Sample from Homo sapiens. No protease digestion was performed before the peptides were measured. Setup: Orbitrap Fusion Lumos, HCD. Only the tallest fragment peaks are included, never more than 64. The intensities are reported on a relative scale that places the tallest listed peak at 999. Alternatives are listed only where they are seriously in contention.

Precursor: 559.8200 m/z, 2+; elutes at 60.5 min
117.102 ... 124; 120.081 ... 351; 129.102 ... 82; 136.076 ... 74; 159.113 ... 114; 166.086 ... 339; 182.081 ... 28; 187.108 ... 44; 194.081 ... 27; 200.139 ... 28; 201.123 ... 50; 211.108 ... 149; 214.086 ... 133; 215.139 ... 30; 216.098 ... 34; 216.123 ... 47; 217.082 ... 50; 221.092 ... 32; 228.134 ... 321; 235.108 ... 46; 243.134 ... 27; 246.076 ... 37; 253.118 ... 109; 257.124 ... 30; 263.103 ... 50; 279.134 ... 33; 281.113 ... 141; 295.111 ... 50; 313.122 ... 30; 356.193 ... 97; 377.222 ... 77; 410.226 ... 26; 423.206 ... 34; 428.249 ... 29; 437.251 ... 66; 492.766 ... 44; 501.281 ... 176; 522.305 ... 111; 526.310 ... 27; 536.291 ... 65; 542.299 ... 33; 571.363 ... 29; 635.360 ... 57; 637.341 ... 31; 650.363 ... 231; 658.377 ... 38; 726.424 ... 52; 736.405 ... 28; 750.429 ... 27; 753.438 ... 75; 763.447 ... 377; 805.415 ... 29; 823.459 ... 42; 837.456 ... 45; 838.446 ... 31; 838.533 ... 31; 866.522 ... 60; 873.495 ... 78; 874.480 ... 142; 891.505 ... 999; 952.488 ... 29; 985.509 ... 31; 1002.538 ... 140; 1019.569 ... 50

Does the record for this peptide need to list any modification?
Modifications to report: none.

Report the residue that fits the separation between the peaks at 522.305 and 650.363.
The gap equals 128.058 and corresponds to glutamine (Q), which has a residue mass of 128.059.

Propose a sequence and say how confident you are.
VQQLQRLSF
Reliability: 0.99

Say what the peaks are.
y_7 891.51; y_6 763.45; imm(F) 120.08; y_1 166.09; b_2 228.13; y_5 650.36; y_8-H2O++ 501.28; b_2-NH3 211.11; y_7-NH3 874.48; y_8-NH3 1002.54; y_4 522.31; y_2 253.12; b_3 356.19; y_7-H2O 873.50; b_6++ 377.22; b_6 753.44; y_7-H2O++ 437.25; b_7 866.52; int. LS 201.12; y_8 1019.57; y_2-H2O 235.11; int. QQ 257.12; a_2 200.14; b_6-NH3 736.41; int. QLQR 526.31
Further peaks fit a co-eluting peptide: FM(+15.99)KIVTTDF, charge 2, m/z 559.28; its peaks: y_2 281.11; b_2 295.11; b_3 423.21; b_4 536.29; b_5 635.36; y_7 823.46; b_7 837.46; b_8 952.49